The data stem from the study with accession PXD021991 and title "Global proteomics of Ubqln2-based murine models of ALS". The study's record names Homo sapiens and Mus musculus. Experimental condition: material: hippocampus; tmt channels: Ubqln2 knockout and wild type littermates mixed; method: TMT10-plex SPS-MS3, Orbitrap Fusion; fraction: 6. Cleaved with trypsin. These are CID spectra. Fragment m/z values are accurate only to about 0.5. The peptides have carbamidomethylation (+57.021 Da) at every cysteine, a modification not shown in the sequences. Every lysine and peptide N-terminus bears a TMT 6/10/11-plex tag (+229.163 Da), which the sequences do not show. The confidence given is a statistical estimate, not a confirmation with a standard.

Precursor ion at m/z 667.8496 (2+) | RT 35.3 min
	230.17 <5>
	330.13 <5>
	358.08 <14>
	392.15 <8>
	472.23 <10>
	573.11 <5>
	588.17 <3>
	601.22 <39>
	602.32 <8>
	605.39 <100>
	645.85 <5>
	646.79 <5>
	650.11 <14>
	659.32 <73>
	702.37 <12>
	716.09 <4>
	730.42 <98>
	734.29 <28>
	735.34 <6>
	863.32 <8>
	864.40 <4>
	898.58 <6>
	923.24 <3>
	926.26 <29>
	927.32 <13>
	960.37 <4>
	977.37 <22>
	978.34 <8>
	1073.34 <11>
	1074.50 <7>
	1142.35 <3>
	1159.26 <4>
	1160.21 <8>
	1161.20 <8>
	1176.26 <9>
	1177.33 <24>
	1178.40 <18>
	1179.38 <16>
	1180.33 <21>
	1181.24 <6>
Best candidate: QNEEPVFSR
Chance of being right: 0.99
Mods: only the fixed ones
Elemental formula: C55[13C]4H92N15[15N]O19
Matched intensity: 64%
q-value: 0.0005
Precursor neutral mass: 1333.685 Da
Order not fixed by the main ion series: P5-V6, S8-R9
Fragment annotation:
	230.17 <5> "unknown"
	330.13 <5> "a1"
	358.08 <14> "b1"
	392.15 <8> "y3-NH3"
	472.23 <10> "b2"
	573.11 <5> "a3"
	588.17 <3> "y5-NH3"
	601.22 <39> "b3"
	602.32 <8> "b3 13C"
	605.39 <100> "y5"
	645.85 <5> "unknown"
	646.79 <5> "unknown"
	650.11 <14> "unknown"
	659.32 <73> "unknown"
	702.37 <12> "unknown"
	716.09 <4> "unknown"
	730.42 <98> "b4"
	734.29 <28> "y6"
	735.34 <6> "y6 13C"
	863.32 <8> "y7"
	864.40 <4> "y7 13C"
	898.58 <6> "unknown"
	923.24 <3> "unknown"
	926.26 <29> "b6"
	927.32 <13> "b6 13C"
	960.37 <4> "y8-NH3"
	977.37 <22> "y8"
	978.34 <8> "y8 13C"
	1073.34 <11> "b7"
	1074.50 <7> "b7 13C"
	1142.35 <3> "b8-H2O"
	1159.26 <4> "unknown"
	1160.21 <8> "unknown"
	1161.20 <8> "unknown"
	1176.26 <9> "unknown"
	1177.33 <24> "unknown"
	1178.40 <18> "unknown"
	1179.38 <16> "unknown"
	1180.33 <21> "unknown"
	1181.24 <6> "unknown"